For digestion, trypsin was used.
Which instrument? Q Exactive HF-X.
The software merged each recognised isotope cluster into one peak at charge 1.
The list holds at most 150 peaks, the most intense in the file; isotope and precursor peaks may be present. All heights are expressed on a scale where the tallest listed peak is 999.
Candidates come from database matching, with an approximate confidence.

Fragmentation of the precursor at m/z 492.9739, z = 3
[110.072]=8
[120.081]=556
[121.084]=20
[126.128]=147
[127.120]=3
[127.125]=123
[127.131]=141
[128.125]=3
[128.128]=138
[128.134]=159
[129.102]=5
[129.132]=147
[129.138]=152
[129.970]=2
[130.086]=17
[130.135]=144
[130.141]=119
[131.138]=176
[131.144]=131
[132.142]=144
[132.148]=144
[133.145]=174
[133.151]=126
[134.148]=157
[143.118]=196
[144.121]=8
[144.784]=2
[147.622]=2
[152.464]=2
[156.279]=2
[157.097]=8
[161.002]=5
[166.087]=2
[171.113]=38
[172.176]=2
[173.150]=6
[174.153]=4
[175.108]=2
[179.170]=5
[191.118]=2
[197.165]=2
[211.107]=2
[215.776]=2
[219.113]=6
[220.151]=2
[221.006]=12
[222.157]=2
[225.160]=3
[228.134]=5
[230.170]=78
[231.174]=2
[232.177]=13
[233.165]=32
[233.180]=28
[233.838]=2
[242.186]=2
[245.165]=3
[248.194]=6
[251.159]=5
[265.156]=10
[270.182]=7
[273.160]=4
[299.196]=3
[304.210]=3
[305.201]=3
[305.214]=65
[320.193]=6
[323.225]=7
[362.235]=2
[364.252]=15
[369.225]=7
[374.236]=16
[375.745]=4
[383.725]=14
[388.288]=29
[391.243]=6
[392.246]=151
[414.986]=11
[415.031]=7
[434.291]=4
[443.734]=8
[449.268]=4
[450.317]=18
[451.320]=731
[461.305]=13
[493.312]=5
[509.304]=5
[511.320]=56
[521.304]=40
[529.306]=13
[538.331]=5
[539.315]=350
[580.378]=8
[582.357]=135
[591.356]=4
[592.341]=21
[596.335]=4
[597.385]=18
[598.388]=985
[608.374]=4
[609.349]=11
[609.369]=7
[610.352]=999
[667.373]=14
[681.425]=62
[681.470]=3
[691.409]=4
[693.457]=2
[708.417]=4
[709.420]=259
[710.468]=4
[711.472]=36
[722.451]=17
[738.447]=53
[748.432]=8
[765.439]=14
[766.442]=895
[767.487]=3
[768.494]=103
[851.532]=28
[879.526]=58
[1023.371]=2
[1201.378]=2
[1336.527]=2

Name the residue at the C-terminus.
Lysine (K).

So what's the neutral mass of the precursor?
Subtract 1.00728 from the m/z and multiply the result by 3: 1475.900 Da.

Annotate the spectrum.
120.081 (imm F); 121.084 (imm F M+1); 126.128 (reporter ion); 127.120 (reporter ion); 127.125 (reporter ion); 127.131 (reporter ion); 128.125 (reporter ion); 128.128 (reporter ion); 128.134 (reporter ion); 129.102 (internal-VG-28); 129.132 (reporter ion); 129.138 (reporter ion); 130.135 (reporter ion); 130.141 (reporter ion); 131.138 (reporter ion); 131.144 (reporter ion); 132.142 (reporter ion); 132.148 (reporter ion); 133.145 (reporter ion); 133.151 (reporter ion); 134.148 (reporter ion); 143.118 (internal-AV-28); 144.121 (internal-AV-28 M+1); 157.097 (internal-VG); 171.113 (internal-AV); 191.118 (internal-FA-28); 219.113 (internal-FA); 228.134 (internal-AVG); 270.182 (internal-VGI); 305.214 (tag ion); 364.252 (a1); 392.246 (b1); 451.320 (y1); 511.320 (a2); 521.304 (b2-18); 539.315 (b2); 580.378 (y2-18); 582.357 (a3); 592.341 (b3-18); 598.388 (y2); 610.352 (b3); 681.425 (a4); 691.409 (b4-18); 693.457 (y3-18); 709.420 (b4); 711.472 (y3); 738.447 (a5); 748.432 (b5-18); 766.442 (b5); 768.494 (y4); 851.532 (a6); 879.526 (b6)

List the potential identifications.
[TMTpro]-SFAVGIFK[TMTpro]
Conf.: very high, 99%
Other possibilities: -

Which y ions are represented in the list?
y1, y2, y3 and y4.